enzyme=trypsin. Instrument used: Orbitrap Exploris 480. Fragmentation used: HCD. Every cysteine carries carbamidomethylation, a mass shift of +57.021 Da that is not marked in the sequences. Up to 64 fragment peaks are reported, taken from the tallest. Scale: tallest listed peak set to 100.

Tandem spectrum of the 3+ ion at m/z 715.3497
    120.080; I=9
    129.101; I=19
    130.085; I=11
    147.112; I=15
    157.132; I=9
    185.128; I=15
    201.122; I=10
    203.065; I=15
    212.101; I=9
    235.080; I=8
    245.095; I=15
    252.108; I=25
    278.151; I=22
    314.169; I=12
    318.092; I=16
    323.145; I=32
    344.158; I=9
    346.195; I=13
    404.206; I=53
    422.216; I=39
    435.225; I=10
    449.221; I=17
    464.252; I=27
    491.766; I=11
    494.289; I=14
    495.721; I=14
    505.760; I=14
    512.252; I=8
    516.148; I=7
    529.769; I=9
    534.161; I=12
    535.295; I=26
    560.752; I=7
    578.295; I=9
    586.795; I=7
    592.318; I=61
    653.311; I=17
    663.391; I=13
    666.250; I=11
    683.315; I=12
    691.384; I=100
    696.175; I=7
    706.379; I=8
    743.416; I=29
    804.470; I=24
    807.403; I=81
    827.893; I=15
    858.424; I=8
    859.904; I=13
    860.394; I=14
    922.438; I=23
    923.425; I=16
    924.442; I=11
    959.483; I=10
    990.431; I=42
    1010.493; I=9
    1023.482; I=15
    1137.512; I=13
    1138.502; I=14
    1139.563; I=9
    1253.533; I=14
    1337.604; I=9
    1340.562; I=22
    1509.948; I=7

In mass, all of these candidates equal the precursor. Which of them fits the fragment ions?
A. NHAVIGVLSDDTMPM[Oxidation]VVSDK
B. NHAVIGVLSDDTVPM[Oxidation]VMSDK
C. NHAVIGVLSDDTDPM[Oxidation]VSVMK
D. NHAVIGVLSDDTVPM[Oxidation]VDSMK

Pick C, NHAVIGVLSDDTDPM[Oxidation]VSVMK.

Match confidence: very strong, 99%
Matched peaks: 691.38 is b7 | 807.40 is y7 | 592.32 is b6 | 404.21 is y7^2 | 422.22 is b4 | 323.15 is b3 | 464.25 is y4 | 535.30 is b5 | 252.11 is b2 | 804.47 is b8 | 922.44 is y8 | 278.15 is y2 | 1340.56 is y12 | 129.10 is y1-H2O | 318.09 is int SDD | 245.10 is int PM[Oxidation] | 203.07 is int SD | 1023.48 is y9 | 147.11 is y1 | 1138.50 is y10 | 1253.53 is y11 | 663.39 is a7 | 346.20 is b7^2 | 130.09 is y1-NH3 | 201.12 is int LS | 959.48 is y9-CH4SO | 235.08 is b2-NH3 | 560.75 is y10-H2O^2